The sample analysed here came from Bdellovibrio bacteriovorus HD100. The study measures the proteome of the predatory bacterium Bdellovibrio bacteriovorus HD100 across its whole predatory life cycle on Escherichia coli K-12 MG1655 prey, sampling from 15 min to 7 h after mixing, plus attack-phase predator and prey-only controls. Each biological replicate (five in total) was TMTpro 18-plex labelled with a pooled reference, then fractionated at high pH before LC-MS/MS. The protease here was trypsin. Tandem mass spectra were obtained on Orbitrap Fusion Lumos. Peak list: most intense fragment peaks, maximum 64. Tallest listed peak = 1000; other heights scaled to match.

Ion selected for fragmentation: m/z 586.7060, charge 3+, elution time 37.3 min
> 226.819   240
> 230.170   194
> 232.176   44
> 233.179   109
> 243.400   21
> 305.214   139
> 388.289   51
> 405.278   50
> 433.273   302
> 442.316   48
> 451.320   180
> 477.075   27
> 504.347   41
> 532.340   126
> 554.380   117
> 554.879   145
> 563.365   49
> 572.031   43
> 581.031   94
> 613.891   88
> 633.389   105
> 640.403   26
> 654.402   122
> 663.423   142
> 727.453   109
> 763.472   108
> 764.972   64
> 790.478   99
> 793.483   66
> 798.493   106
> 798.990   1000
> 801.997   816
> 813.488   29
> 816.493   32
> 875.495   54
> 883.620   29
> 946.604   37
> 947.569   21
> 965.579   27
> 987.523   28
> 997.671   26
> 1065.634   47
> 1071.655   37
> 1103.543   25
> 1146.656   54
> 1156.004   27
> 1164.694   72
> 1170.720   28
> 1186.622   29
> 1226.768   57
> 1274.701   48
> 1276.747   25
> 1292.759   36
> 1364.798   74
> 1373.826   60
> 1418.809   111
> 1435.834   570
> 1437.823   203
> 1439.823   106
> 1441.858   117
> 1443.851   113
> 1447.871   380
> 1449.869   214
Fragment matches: 451.320: y1+ +K[TMTpro] | 883.620: y2+ +K[TMTpro] | 442.316: y2++ | 997.671: y3+ +N | 563.365: y4++ +Q | 1226.768: y5+ +T | 613.891: y5++ | 663.423: y6++ +V | 433.273: b1+ +[TMTpro]-Q | 532.340: b2+ +V | 633.389: b3+ +T | 875.495: b5+ +QN | 654.402: b6++ +K[TMTpro] | 405.278: a1+ | 504.347: a2+ | 581.031: precursor-NH3+++ | 305.214: tag ion
Peptide matches: {"[TMTpro]-QVTQNK[TMTpro]K[TMTpro]": "99%"}
Theoretical neutral mass: 1757.0981 Da
Intensity explained: 22%
Cleavages seen: 6 of 6
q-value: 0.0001
Measured neutral mass: 1757.096 Da
Residues whose order the peaks leave open: none